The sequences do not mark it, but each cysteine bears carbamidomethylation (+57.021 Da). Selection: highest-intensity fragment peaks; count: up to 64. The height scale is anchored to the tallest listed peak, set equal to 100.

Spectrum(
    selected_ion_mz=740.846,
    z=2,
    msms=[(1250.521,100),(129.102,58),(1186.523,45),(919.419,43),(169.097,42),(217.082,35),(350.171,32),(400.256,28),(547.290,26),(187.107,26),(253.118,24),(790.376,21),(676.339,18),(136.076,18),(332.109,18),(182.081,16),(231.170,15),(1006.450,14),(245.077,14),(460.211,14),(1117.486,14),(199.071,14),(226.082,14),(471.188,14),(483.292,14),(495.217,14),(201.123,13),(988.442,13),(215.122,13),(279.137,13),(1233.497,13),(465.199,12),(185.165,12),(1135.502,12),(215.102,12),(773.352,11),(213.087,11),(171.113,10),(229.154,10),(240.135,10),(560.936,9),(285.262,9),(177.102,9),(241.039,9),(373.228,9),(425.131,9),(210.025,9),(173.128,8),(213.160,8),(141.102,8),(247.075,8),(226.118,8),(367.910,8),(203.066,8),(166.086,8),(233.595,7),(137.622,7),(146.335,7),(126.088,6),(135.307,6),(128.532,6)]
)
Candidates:
- KSALM(ox)ENESEDVL (0.99)
Molecular formula: C60H101N15O26S | Calculated mass: 1479.6763 Da | Share of listed intensity explained: 43% | Protein match: Long-chain-fatty-acid--CoA ligase (acs-5, Q9XWD1) | Location: 53-65 | Measured neutral mass: 1479.677 Da
Peak identities:
213.160  y2-18
231.170  y2
332.109  SED internal
400.256  b4
460.211  b8^2
483.292  b5-64
495.217  b9-17^2
547.290  b5
676.339  b6
773.352  b7-17
790.376  b7
919.419  b8
988.442  b9-18
1006.450  b9
1117.486  b10-18
1135.502  b10
1186.523  b11-64
1233.497  b11-17
1250.521  b11

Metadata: The sample was sourced from Caenorhabditis elegans. Sample details: strain: syp-4::ha(ie29); gfp::cosa-1(meIs8); genotype: HA-tagged SYP-4, GFP-tagged COSA-1; material: meiotic nuclei from germline; time: young adult (48 hours after L1); medium: peptone-enriched nematode growth medium with E. coli OP50; treatment: bait: anti-HA antibody (SYP-4::HA); extract: anti-HA immunoprecipitation, in-gel digestion. Proteolytic enzyme: chymotrypsin.